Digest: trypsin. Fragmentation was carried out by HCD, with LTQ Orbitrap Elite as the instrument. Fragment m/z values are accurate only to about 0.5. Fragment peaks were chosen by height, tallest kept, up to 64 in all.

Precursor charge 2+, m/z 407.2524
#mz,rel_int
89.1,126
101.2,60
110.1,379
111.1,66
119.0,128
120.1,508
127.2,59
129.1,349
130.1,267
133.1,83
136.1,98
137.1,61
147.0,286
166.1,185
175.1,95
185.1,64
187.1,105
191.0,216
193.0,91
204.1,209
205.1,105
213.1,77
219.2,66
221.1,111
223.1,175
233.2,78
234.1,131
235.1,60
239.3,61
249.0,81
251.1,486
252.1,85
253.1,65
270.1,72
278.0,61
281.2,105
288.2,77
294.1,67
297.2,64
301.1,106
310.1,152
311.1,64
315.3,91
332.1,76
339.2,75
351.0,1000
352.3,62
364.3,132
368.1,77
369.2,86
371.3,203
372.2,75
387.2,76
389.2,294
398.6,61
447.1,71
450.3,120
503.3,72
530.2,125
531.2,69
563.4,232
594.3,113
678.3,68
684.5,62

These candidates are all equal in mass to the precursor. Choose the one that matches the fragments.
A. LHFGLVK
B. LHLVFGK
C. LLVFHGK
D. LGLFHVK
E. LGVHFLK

B, that is, LHLVFGK. Matched b and y ions: 5 for A, 7 for B, 4 for C, 3 for D and 5 for E.

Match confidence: 0.99
Peak labels:
m/z 110.1: H immonium
m/z 120.1: F immonium
m/z 129.1: y1-H2O
m/z 147.0: y1
m/z 187.1: y2-NH3
m/z 204.1: y2
m/z 223.1: a2
m/z 233.2: b2-H2O
m/z 251.1: b2
m/z 351.0: y6(2+) or y3
m/z 364.3: b3
m/z 450.3: y4
m/z 563.4: y5